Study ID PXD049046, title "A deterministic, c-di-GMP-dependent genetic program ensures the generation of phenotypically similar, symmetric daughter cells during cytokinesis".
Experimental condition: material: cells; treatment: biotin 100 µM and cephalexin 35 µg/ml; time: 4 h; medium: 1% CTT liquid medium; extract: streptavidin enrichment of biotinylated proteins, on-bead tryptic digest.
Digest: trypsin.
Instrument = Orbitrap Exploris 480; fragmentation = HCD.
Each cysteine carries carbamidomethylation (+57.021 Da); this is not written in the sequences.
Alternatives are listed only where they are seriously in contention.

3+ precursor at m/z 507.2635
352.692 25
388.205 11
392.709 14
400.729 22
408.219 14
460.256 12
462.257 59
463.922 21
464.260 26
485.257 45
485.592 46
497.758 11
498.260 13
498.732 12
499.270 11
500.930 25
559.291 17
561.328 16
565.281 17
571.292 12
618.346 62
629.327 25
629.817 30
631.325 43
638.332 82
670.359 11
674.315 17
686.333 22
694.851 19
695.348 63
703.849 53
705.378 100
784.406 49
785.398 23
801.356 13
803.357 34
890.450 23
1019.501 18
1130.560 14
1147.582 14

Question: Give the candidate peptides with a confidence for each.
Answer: LMKQEGQSGVSEVK - very high, 99%

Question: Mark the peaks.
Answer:
m/z 705.378: y7
m/z 638.332: y12²⁺
m/z 618.346: y6
m/z 462.257: y4
m/z 703.849: y13²⁺
m/z 629.817: y12-NH3²⁺
m/z 629.327: y12-H2O²⁺
m/z 694.851: y13-H2O²⁺
m/z 1019.501: y10
m/z 565.281: y11-H2O²⁺
m/z 561.328: y5
m/z 408.219: y8-H2O²⁺
m/z 388.205: MKQ internal

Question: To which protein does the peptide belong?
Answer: Isocitrate dehydrogenase (NADP(+)) (agmL, Q846U1), residues 407 to 420 (shared; other genes: 2).